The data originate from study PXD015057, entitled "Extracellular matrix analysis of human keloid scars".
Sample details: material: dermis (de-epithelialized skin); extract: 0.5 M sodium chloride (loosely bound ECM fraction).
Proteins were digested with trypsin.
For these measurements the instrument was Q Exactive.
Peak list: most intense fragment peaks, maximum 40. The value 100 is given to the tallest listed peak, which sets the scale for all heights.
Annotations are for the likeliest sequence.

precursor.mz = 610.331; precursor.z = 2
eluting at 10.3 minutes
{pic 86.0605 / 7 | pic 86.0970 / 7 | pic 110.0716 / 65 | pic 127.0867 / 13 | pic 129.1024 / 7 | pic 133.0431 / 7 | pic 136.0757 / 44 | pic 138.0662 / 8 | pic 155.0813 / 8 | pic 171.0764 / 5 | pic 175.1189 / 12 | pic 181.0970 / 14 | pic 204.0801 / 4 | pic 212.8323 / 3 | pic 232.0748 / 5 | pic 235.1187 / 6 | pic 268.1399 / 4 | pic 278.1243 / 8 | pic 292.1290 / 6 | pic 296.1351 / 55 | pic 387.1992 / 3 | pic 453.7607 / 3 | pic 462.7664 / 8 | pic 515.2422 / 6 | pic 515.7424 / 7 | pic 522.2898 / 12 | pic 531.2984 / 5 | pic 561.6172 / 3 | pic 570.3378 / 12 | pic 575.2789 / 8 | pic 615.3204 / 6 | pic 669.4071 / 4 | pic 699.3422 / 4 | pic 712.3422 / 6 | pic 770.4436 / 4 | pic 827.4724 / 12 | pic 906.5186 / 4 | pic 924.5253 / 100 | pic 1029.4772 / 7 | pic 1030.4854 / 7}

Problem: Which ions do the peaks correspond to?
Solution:
| m/z | ion |
|---|---|
| 175.12 | y1 +R |
| 570.34 | y6 |
| 669.41 | y7 +V |
| 827.47 | y9 +GT |
| 924.53 | y10 +P |
| 462.77 | y10++ |
| 531.30 | y11++ +H |
| 296.14 | b3 +TGH |
| 906.52 | y10-H2O |
| 453.76 | y10-H2O++ |
| 522.29 | y11-H2O++ |
| 278.12 | b3-H2O |
| 268.14 | a3 |
| 127.09 | int PG-CO |
| 155.08 | int PG |
| 235.12 | int HP |
| 86.10 | L/I immonium |
| 110.07 | H immonium |

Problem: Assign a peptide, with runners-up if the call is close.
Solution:
#1 TGHPGTVGPAGIR (prob. 0.99)

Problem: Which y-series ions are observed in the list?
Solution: y1, y6, y7, y9, y10 and y11.

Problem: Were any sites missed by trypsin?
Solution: None present.